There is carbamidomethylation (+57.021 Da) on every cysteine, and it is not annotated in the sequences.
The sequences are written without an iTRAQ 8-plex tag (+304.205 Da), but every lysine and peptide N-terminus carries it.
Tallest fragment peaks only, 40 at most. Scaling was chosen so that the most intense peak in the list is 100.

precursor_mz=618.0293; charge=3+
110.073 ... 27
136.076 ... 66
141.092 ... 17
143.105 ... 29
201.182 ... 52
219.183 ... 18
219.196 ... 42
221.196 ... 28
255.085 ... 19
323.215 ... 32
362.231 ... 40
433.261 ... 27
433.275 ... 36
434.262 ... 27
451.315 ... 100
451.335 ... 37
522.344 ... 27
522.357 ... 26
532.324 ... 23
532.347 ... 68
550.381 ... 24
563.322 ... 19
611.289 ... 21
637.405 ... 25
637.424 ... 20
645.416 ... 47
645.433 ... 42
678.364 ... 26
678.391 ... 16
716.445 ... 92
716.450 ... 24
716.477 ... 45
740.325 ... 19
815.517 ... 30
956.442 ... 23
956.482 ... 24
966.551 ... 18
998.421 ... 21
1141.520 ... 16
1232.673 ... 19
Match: GAVLAVAGGGSASVK
Confidence in the match: almost certain
Precursor error: -20.4 ppm
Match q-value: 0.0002
Stretches of unproven order: G8-A12
Matched peaks: y1 = 451.32 | b3 = 532.35 | b4 = 645.42 | b1 = 362.23 | b2 = 433.28 | b6 = 815.52 | y2 = 550.38 | b5 = 716.45 | y3 = 637.42 | y8 = 966.55

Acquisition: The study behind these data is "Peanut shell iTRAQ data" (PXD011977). Material from Arachis hypogaea was analysed. Recorded for this sample: run type: fraction series; material: shell; extract: high-pH reversed-phase peptide fraction; itraq channels: mixed treatment conditions. The protein sample was treated with trypsin for digestion. Recorded on TripleTOF 5600.